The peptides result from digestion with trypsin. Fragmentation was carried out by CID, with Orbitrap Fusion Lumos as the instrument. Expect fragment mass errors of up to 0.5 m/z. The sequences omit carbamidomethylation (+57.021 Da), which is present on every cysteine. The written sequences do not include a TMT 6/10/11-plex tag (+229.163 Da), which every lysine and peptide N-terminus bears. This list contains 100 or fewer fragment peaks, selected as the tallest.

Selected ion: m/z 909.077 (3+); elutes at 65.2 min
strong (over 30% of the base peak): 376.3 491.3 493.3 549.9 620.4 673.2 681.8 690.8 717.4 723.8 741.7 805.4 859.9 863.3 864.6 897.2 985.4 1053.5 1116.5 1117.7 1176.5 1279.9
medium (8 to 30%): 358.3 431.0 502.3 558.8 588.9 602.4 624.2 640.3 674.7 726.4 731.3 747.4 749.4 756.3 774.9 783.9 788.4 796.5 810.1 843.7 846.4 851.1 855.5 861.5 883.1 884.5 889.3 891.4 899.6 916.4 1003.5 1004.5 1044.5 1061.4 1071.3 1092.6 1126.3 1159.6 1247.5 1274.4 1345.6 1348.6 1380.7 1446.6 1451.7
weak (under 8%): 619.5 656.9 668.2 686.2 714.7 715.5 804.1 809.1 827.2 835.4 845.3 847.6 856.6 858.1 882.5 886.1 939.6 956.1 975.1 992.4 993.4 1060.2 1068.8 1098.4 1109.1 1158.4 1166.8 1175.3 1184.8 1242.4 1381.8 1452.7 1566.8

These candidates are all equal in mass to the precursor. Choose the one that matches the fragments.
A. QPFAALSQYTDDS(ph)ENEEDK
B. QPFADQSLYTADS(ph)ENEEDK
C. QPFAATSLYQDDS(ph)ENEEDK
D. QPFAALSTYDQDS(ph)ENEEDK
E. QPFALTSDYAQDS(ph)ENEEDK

Which one? B, QPFADQSLYTADS(ph)ENEEDK. Match counts for b and y ions: 16 for A, 25 for B, 16 for C, 15 for D and 14 for E.

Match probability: 0.99
Fragment assignments:
376.3,y1+
491.3,y2+
620.4,y3+
749.4,y4+
863.3,y5+
992.4,y6+
1159.6,y7+
1274.4,y8+
1345.6,y9+
1446.6,y10+
723.8,y10++
805.4,y11++
1184.8,y18++
358.3,b1+
602.4,b3+
788.4,b5+
916.4,b6+
1003.5,b7+
1116.5,b8+
1279.9,b9+
640.3,b9++
1380.7,b10+
690.8,b10++
1451.7,b11+
726.4,b11++
1566.8,b12+
783.9,b12++
1053.5,b16++
731.3,y4-H2O+
845.3,y5-H2O+
846.4,y5-NH3+
1061.4,y7-H3PO4+
1176.5,y8-H3PO4+
588.9,y8-H3PO4++
1247.5,y9-H3PO4+
1348.6,y10-H3PO4+
756.3,y11-H3PO4++
796.5,y11-H2O++
985.4,b7-H2O+
681.8,b10-H2O++
717.4,b11-H2O++
774.9,b12-H2O++
883.1,b14-H3PO4++
1044.5,b16-H2O++
1109.1,b17-H2O++
1126.3,b18-H3PO4++
673.2,y9++ or b4+
847.6,y5-NH3+ isotope
1381.8,b10+ isotope
1452.7,b11+ isotope